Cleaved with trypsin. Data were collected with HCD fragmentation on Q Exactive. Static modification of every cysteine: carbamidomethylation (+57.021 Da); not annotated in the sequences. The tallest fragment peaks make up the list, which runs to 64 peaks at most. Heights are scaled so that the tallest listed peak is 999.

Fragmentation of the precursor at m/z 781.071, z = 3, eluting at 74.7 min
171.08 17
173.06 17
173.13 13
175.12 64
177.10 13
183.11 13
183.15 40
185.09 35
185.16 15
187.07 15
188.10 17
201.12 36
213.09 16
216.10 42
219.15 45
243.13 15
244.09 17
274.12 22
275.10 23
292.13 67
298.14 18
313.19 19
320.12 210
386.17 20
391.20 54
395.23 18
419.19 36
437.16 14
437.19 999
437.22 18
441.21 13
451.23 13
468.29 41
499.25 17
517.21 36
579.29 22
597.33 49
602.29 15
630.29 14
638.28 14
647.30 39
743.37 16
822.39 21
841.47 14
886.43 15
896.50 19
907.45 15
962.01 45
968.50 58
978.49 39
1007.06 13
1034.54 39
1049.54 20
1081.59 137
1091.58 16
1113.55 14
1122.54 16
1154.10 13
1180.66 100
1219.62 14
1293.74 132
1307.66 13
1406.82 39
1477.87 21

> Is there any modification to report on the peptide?
Yes. To report: deamidation on N1.

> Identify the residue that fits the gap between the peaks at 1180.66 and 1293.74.
The match is leucine or isoleucine (L/I): gap 113.08, residue mass 113.08.

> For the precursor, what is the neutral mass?
The neutral mass is 2340.191 Da, from (m/z − 1.00728) × 3.

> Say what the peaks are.
y4 at 468.29 | y5 at 597.33 | y8 at 968.50 | y9 at 1081.59 | y10 at 1180.66 | y11 at 1293.74 | y12 at 1406.82 | y13 at 1477.87 | y17 2+ at 896.50 | y18 2+ at 962.01 | b2 at 173.06 | b3 at 320.12 | b4 at 419.19 | a3 at 292.13 | a4 at 391.20 | int. GEG at 244.09 | int. GAAI at 313.19 | int. LEHA at 451.23

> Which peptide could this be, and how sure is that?
* N[Deamidated]GFVMGEGAAILVLEELEHALK: fairly confident

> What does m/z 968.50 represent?
The ion at m/z 968.50 is y8, corresponding to the last 8 residues (EELEHALK), charge 1+.

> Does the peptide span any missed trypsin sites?
Missed cleavages: none.

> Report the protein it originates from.
3-oxoacyl-[acyl-carrier-protein] synthase 2 (Cthe_0932, A3DDY7, Acetivibrio thermocellus), residues 226 to 247.